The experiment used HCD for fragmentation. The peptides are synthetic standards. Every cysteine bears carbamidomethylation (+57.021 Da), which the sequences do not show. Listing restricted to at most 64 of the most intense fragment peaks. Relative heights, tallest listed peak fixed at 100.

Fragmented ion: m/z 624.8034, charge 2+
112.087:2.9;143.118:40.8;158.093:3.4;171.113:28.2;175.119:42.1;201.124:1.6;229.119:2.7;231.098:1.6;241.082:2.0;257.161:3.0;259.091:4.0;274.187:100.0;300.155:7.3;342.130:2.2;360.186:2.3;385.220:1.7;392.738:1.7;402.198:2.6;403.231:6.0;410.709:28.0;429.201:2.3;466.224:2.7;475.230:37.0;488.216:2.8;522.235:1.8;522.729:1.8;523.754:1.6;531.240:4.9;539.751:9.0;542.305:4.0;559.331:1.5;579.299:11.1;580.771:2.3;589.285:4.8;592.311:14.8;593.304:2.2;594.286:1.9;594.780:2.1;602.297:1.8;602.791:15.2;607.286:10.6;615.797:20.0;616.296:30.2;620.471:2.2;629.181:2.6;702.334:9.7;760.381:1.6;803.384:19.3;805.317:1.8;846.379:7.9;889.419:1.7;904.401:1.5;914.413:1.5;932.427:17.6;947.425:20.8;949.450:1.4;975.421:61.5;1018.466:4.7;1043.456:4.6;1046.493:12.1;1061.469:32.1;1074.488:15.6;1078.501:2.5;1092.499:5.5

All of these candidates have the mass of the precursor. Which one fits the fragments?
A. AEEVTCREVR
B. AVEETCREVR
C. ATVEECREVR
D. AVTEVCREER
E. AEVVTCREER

The answer is AVEETCREVR, option B. b and y ions with a match: 12 for A, 18 for B, 10 for C, 6 for D and 6 for E.

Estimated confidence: 0.99
Matched peaks:
imm. R-NH3: 112.087
a2: 143.118
y1-NH3: 158.093
b2: 171.113
y1: 175.119
internal VE-CO: 201.124
internal VE: 229.119
internal ET: 231.098
internal EE-H2O: 241.082
y2-NH3: 257.161
internal EE: 259.091
y2: 274.187
b3: 300.155
y5^2: 360.186
y3-H2O: 385.220
y6-NH3^2: 402.198
y3: 403.231
y6^2: 410.709
b4: 429.201
y7-H2O^2: 466.224
y7^2: 475.230
b8^2: 488.216
y8-NH3^2: 531.240
y8^2: 539.751
y4-NH3: 542.305
y4: 559.331
y9-NH3^2: 580.771
y9^2: 589.285
precursor-H2O^2: 615.797
precursor-NH3^2: 616.296
y5-NH3: 702.334
y6-NH3: 803.384
b7: 846.379
y7-NH3: 932.427
a8: 947.425
y7: 949.450
b8: 975.421
a9: 1046.493
y8-NH3: 1061.469
b9: 1074.488
y8: 1078.501